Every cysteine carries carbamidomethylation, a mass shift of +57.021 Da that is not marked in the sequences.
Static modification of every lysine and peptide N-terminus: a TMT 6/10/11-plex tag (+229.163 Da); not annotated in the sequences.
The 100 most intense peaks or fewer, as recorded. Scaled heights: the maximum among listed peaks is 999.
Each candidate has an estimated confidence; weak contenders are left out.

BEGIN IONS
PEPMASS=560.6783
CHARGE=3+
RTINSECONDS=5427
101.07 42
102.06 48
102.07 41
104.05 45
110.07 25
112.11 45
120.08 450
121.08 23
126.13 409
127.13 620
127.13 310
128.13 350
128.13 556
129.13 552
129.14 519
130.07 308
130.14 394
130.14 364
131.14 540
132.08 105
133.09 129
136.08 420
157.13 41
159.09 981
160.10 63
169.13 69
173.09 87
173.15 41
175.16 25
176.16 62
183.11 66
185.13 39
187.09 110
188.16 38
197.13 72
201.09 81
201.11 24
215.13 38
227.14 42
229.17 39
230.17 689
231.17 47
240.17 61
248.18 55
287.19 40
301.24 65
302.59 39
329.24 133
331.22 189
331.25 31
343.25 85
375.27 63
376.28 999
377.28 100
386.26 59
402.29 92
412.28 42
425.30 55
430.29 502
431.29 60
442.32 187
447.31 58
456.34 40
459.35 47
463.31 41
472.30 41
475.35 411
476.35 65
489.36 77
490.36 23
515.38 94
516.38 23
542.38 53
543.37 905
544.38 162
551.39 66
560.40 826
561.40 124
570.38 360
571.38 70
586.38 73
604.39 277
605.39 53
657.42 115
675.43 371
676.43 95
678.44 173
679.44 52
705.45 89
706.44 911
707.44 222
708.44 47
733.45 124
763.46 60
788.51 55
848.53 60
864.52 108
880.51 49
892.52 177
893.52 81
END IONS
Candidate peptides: {"TVIYWLAEVK": 0.99}
Modifications: only the fixed ones | Calculated monoisotopic mass: 1679.0064 Da | Precursor mass error: +4.0 ppm | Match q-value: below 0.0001 | Source protein: Bis(5'-nucleosyl)-tetraphosphatase [asymmetrical] (Nudt2, P56380) | Protein's organism: Mus musculus
Peaks accounted for: 102.06 E immonium; 126.13 tag reporter; 127.13 tag reporter; 127.13 tag reporter; 128.13 tag reporter; 128.13 tag reporter; 129.13 tag reporter; 129.14 tag reporter; 130.14 tag reporter; 130.14 tag reporter; 131.14 tag reporter; 136.08 Y immonium; 157.13 int(LA-CO); 159.09 W immonium; 160.10 W immonium 13C; 173.09 int(AE-CO); 185.13 int(LA); 201.09 int(AE); 230.17 tag ion; 231.17 tag ion 13C; 331.22 b1; 376.28 y1; 377.28 y1 13C; 402.29 a2; 412.28 b2-H2O; 430.29 b2; 431.29 b2 13C; 475.35 y2; 476.35 y2 13C; 515.38 a3; 516.38 a3 13C; 543.37 b3; 544.38 b3 13C; 586.38 y3-H2O; 604.39 y3; 605.39 y3 13C; 657.42 y4-H2O; 675.43 y4; 676.43 y4 13C; 678.44 a4; 679.44 a4 13C; 706.44 b4; 707.44 b4 13C; 708.44 b4 13C2; 788.51 y5; 864.52 a5; 892.52 b5; 893.52 b5 13C

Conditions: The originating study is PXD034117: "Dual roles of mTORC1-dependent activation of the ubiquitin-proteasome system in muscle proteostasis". Origin (species): Mus musculus. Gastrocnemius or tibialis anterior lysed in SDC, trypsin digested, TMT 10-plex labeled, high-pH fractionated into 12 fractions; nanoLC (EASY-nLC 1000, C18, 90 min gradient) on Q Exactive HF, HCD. Experimental condition: material: skeletal muscle. Digestion protease: trypsin. The peptides were measured on Q Exactive HF.